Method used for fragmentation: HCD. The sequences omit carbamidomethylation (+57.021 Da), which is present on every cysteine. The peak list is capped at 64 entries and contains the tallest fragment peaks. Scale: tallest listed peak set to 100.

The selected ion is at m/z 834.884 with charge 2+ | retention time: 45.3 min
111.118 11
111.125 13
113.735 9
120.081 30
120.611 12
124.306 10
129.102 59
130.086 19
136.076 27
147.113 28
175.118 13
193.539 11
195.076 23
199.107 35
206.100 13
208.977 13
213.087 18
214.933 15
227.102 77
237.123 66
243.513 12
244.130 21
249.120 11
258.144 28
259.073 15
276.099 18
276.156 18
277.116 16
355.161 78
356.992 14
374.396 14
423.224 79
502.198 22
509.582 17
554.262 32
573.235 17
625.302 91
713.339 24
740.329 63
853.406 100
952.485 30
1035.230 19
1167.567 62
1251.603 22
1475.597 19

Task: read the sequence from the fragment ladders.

In neutral form, the 2+ precursor at m/z 834.884 has a mass of 1667.753 Da.

y-ion series, C-terminus onward, starting at 19.018 (water plus a proton):
y1 147.113: +128.095 = K
y2 276.156: +129.043 = E
y3 423.224: +147.068 = F
y4 554.262: +131.038 = M
y5 625.302: +71.040 = A
y6 740.329: +115.027 = D
y7 853.406: +113.077 = L/I
y8 952.485: +99.079 = V
y10 1167.567: +215.082 = a gap that may be N + T, or Q + S (this step gives no order)
Whole peptide (MH+) minus the last y ion: 501.19 = residues not identified by this step

The b series is read from the N-terminus and starts from a proton (1.007):
b2 227.102: +226.095 = a gap that may be E + P (this step gives no order)
b3 355.161: +128.059 = Q
b4 502.198: +147.037 = M(+15.99)

Sequence with mass gaps: (226.095 Da)QM[+15.9949](215.082 Da)VLDAMFEK. L = Leu or Ile.

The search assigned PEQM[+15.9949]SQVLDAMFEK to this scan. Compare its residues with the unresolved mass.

PE accounts for the 226.095 gap (calc. 226.095).
SQ accounts for the 215.082 gap (calc. 215.091).
The whole peptide comes to 1667.753 Da, against 1667.753 measured.

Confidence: 99%
Annotation: 147.11 is y(1) +K, 276.16 is y(2) +E, 423.22 is y(3) +F, 554.26 is y(4) +M, 625.30 is y(5) +A, 740.33 is y(6) +D, 853.41 is y(7) +L, 952.49 is y(8) +V, 1167.57 is y(10) +SQ, 227.10 is b(2) +PE, 355.16 is b(3) +Q, 502.20 is b(4) +M[+15.9949], 129.10 is y(1)-H2O, 130.09 is y(1)-NH3, 258.14 is y(2)-H2O, 199.11 is a(2), 276.10 is internal QM[+15.9949], 277.12 is internal FE, 120.08 is imm(F)